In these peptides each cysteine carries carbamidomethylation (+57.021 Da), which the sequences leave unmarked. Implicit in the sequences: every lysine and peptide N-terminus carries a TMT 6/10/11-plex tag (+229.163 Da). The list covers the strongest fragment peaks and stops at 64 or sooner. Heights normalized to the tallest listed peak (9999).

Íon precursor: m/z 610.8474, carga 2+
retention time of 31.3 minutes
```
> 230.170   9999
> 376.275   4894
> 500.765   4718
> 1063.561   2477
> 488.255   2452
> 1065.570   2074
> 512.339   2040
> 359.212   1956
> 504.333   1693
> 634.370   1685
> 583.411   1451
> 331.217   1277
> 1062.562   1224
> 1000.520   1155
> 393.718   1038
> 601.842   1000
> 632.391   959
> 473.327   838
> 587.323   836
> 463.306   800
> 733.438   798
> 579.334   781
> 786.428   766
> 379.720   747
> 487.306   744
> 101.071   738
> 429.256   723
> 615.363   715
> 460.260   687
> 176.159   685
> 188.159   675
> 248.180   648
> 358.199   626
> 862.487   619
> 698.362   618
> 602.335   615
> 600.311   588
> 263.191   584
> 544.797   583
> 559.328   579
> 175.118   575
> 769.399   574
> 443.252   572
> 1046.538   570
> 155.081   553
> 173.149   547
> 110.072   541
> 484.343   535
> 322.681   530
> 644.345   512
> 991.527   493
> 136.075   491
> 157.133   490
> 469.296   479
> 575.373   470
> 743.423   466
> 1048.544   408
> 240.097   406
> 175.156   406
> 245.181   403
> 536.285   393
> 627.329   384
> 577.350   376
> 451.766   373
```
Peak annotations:
230.170	cleaved tag
376.275	y1
488.255	b2
359.212	b1
634.370	y4
331.217	a1
601.842	p-H2O++
587.323	b3
463.306	y2
733.438	y5
460.260	a2
862.487	y6
602.335	p-NH3++
559.328	a3
644.345	b4
577.350	y3
Best candidate: EEVGNSK - almost certain, 99%
Modified residues: only the fixed ones; Chemical formula: C46[13C]8H91N11[15N]2O18; Mass error: -1.0 ppm; Matched intensity: 42%; Backbone bonds with an ion: 6 of 6; Taxon: Mus musculus; Residues the ladder does not order: none

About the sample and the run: Derived from Mus musculus. The proteins underwent trypsin digestion. Spectra were acquired by HCD fragmentation; the instrument was Q Exactive Plus.